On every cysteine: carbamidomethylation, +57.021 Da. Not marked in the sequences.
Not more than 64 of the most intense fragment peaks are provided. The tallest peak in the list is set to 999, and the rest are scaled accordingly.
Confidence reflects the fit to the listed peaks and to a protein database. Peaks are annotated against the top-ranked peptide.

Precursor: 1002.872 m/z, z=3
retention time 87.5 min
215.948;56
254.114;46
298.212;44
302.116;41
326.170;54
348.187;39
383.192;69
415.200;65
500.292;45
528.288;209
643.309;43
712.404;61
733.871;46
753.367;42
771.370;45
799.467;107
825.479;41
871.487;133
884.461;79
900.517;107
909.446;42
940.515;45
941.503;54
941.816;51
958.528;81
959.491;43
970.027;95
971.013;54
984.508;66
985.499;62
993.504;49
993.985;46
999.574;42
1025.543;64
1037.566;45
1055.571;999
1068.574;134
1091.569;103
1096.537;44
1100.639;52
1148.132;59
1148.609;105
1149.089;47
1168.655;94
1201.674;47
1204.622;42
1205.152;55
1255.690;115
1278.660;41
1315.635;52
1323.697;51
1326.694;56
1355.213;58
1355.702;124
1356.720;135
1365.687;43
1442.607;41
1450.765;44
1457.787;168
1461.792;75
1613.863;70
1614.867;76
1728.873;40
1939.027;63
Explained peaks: 298.212 -> b3 | 302.116 -> int. GPM[Oxidation] | 326.170 -> int. PLD | 383.192 -> int. PLDG | 415.200 -> int. LGPM[Oxidation] | 528.288 -> y9 2+ | 712.404 -> b7 | 825.479 -> b8 | 871.487 -> y7 | 940.515 -> b9 | 941.503 -> y8-NH3 | 958.528 -> y8 | 970.027 -> y18 2+ | 1025.543 -> y19-NH3 2+ | 1037.566 -> y9-H2O | 1055.571 -> y9 | 1068.574 -> b10 | 1091.569 -> y20 2+ | 1148.609 -> b11-NH3 | 1168.655 -> y10 | 1255.690 -> y11 | 1326.694 -> y24 2+ | 1355.213 -> y25 2+ | 1356.720 -> y12 | 1450.765 -> b14 | 1457.787 -> y13 | 1613.863 -> y15 | 1614.867 -> y15 13C | 1728.873 -> y16 | 1939.027 -> y18
Peptide: AILGPM[Oxidation]LLDQPLDGVTTSLPSPEQLKEK [confident, 99%]
PTMs: oxidation on M6
Monoisotopic mass: 3005.5995 Da
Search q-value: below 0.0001
Organism: Mus musculus
Precursor neutral mass: 3005.594 Da
Order taken from the database: A1-L3, P5-L7, P11-L12, P22-K28

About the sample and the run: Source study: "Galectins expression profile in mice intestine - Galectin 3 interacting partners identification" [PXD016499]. Sample origin: Mus musculus. Conditions of this sample: strain: C57BL/6; material: jejunum enterocytes. Proteolytic enzyme: trypsin. MS/MS fragmentation: HCD.